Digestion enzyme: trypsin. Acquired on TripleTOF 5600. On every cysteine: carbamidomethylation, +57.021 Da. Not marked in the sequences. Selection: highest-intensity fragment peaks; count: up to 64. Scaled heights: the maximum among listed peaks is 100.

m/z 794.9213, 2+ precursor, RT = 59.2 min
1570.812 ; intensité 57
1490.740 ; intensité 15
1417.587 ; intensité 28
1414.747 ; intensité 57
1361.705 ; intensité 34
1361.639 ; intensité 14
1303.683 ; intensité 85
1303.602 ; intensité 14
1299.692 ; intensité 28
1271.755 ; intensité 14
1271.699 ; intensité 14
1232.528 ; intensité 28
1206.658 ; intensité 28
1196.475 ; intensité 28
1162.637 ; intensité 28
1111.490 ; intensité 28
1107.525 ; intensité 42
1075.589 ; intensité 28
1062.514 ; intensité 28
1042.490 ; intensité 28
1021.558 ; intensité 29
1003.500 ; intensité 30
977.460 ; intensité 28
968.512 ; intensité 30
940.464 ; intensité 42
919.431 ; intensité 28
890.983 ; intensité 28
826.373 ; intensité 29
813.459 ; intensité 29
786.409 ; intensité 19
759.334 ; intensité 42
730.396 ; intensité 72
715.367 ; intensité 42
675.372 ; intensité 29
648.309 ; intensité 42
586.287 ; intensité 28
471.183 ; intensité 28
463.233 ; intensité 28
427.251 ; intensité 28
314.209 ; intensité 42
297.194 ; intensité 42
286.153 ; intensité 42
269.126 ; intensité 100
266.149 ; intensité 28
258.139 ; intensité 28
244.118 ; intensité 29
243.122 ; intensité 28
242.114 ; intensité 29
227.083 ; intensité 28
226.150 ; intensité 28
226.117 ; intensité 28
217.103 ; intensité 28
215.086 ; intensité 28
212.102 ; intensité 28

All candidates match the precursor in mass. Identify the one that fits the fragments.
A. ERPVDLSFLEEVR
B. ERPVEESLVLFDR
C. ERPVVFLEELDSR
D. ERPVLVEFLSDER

The peptide is ERPVEESLVLFDR (B). Per candidate, the matched b and y ions number 5 for A, 7 for B, 5 for C and 5 for D.

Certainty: probable, 95%
Matched peaks: 1206.658 -> y10 | 1303.683 -> y11 +P | 730.396 -> y12 2+ +R | 286.153 -> b2 +ER | 940.464 -> b8 | 1299.692 -> b11 +VLF | 1414.747 -> b12 +D | 269.126 -> b2-NH3 | 1271.699 -> a11 | 786.409 -> precursor-NH3 2+